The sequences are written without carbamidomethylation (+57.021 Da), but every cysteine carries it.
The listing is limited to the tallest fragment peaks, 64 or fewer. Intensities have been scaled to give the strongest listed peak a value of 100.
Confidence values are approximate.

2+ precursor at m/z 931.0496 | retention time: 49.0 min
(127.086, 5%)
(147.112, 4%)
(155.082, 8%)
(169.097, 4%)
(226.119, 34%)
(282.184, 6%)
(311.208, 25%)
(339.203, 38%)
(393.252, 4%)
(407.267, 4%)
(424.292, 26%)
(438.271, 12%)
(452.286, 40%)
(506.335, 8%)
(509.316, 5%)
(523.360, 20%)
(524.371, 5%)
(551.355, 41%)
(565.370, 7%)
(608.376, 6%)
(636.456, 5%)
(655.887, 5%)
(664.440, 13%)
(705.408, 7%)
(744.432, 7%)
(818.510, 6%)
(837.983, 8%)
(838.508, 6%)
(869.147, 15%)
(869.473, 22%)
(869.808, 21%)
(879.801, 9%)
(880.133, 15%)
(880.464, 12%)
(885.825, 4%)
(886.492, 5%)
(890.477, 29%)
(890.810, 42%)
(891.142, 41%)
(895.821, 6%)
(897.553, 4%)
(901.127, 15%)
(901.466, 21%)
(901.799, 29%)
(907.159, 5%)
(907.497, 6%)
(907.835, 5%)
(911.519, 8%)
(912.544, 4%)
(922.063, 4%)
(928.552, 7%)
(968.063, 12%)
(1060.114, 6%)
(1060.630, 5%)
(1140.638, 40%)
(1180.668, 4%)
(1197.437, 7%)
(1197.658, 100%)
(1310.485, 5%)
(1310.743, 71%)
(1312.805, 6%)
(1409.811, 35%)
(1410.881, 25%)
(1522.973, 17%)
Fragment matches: a2 = 127.086; y1 = 147.112; b2 = 155.082; internal-PA = 169.097; b3 = 226.119; internal-PAL = 282.184; a4 = 311.208; b4 = 339.203; a5 = 424.292; b5 = 452.286; a6 = 523.360; b6 = 551.355; b7 = 664.440; y13(2+) = 705.408; y6 = 744.432; b9 = 818.510; y8 = 928.552; y10 = 1140.638; y11 = 1197.658; y12 = 1310.743; y13 = 1409.811
Top hit: GPALLVLGPDAIQLREAK
Estimated confidence: 0.99
Modifications: none
Theoretical neutral mass: 1860.0833 Da
Error: +0.7 ppm
Intensity explained: 52%
Backbone bonds with an ion: 11 of 17
Protein: Docking protein 3 (DOK3, Q7L591)
Location: 234-251
Organism: Homo sapiens

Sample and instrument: The biological source of the sample is Homo sapiens. Proteolytic enzyme: trypsin. Fragmentation = HCD.